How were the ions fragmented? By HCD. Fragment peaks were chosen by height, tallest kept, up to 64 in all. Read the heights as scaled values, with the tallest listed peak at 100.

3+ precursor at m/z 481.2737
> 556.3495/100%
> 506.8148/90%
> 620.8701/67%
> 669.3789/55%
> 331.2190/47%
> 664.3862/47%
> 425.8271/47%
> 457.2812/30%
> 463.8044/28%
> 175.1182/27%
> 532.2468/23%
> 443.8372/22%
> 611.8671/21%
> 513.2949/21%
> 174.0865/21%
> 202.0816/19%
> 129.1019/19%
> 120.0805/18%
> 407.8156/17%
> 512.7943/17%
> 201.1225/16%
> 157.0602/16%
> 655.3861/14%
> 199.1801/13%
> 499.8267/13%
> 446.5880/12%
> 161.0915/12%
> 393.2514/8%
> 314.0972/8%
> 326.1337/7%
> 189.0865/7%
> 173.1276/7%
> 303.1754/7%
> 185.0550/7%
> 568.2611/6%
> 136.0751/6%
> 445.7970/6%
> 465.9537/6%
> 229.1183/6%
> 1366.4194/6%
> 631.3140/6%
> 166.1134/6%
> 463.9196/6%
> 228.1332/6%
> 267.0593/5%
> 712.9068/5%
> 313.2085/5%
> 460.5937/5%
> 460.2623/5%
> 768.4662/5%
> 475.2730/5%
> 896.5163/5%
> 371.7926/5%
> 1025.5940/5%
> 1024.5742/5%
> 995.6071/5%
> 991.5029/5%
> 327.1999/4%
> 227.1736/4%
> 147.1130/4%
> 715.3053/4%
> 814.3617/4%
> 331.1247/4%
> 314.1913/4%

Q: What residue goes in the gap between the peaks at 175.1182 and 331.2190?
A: For a gap of 156.1008, the match is arginine (R), with residue mass 156.1011.

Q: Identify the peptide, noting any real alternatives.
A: NSEVVQLLLDRR
Posterior probability: 99%
Lower-ranked matches: -

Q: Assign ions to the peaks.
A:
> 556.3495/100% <y9++>
> 506.8148/90% <y8++>
> 620.8701/67% <y10++>
> 669.3789/55% <?>
> 331.2190/47% <y2>
> 664.3862/47% <y11++>
> 425.8271/47% <?>
> 457.2812/30% <y7++>
> 463.8044/28% <?>
> 175.1182/27% <y1>
> 532.2468/23% <?>
> 443.8372/22% <?>
> 611.8671/21% <y10-H2O++>
> 513.2949/21% <?>
> 174.0865/21% <a2>
> 202.0816/19% <b2>
> 129.1019/19% <?>
> 120.0805/18% <?>
> 407.8156/17% <?>
> 512.7943/17% <?>
> 201.1225/16% <int(EV-CO)>
> 157.0602/16% <?>
> 655.3861/14% <y5-NH3>
> 199.1801/13% <int(LL-CO)>
> 499.8267/13% <?>
> 446.5880/12% <?>
> 161.0915/12% <?>
> 393.2514/8% <y6++>
> 314.0972/8% <b3-NH3>
> 326.1337/7% <?>
> 189.0865/7% <?>
> 173.1276/7% <?>
> 303.1754/7% <?>
> 185.0550/7% <b2-NH3>
> 568.2611/6% <?>
> 136.0751/6% <?>
> 445.7970/6% <?>
> 465.9537/6% <?>
> 229.1183/6% <int(EV)>
> 1366.4194/6% <?>
> 631.3140/6% <?>
> 166.1134/6% <y2++>
> 463.9196/6% <?>
> 228.1332/6% <int(VQ)>
> 267.0593/5% <?>
> 712.9068/5% <?>
> 313.2085/5% <y2-H2O>
> 460.5937/5% <?>
> 460.2623/5% <?>
> 768.4662/5% <y6-NH3>
> 475.2730/5% <precursor-H2O+++>
> 896.5163/5% <?>
> 371.7926/5% <?>
> 1025.5940/5% <?>
> 1024.5742/5% <?>
> 995.6071/5% <?>
> 991.5029/5% <?>
> 327.1999/4% <int(VVQ)>
> 227.1736/4% <int(LL)>
> 147.1130/4% <?>
> 715.3053/4% <?>
> 814.3617/4% <?>
> 331.1247/4% <b3>
> 314.1913/4% <y2-NH3>

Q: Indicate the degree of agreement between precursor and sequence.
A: The computed m/z is 481.2756; the error is therefore -3.9 ppm.

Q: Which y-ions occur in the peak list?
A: y1, y2, y6, y7, y8, y9, y10 and y11.